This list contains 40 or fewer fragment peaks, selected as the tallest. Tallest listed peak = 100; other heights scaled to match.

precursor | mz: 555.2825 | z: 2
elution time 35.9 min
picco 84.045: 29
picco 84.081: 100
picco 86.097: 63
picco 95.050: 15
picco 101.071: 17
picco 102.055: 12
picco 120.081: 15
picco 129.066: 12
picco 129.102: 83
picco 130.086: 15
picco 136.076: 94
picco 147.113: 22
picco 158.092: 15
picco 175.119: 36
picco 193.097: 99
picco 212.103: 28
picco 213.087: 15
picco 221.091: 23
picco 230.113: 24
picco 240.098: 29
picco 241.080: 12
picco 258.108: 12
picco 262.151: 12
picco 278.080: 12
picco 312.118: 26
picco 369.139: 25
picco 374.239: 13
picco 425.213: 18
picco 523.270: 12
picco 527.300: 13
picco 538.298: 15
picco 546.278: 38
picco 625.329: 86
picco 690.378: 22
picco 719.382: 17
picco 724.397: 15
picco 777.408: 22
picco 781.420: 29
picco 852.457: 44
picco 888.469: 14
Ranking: no reliable match
Neutral mass: 1108.550 Da

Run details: The sample: method: Q Exactive HF. Enzymatic digestion was performed using trypsin. Acquired with HCD fragmentation.